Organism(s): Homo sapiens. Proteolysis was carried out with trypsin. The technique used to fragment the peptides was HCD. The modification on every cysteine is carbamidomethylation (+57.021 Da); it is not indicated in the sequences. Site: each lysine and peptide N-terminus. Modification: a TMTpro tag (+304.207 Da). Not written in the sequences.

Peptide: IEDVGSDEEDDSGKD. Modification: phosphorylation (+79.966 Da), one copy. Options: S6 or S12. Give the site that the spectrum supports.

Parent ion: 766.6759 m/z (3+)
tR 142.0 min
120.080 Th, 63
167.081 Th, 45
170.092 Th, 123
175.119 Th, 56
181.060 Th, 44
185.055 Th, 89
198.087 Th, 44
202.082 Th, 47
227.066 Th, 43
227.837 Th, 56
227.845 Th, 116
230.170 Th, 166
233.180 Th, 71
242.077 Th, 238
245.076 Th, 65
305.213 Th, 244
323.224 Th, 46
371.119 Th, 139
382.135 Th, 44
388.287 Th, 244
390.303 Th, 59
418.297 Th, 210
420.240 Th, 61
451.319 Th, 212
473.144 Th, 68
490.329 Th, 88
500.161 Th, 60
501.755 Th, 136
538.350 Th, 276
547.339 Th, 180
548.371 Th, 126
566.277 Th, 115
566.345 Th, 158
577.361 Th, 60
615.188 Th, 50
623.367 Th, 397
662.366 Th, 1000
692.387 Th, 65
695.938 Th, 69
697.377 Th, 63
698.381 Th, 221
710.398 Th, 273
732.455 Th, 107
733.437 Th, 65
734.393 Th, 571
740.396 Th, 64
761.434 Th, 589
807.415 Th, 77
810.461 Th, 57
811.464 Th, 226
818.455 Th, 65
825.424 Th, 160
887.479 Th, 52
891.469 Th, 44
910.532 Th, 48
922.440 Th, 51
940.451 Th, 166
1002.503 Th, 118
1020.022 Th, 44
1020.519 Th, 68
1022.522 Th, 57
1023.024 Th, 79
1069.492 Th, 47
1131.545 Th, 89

The modification is placed on S6, which gives IEDVGS[Phospho]DEEDDSGKD. S6 fits y4 at 710.398, y5 at 825.424 and y6 at 940.451; the alternative, S12, fails to.

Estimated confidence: 0.99
Ions assigned:
566.345	y2
623.367	y3
710.398	y4
825.424	y5
940.451	y6
1069.492	y7
418.297	b1
547.339	b2
662.366	b3
761.434	b4
818.455	b5
692.387	y4-H2O
807.415	y5-H2O
922.440	y6-H2O
887.479	b6-H3PO4
1002.503	b7-H3PO4
1131.545	b8-H3PO4
390.303	a1
733.437	a4
227.066	int. ED-H2O
245.076	int. ED
490.329	int. GK
577.361	int. SGK
305.213	intact tag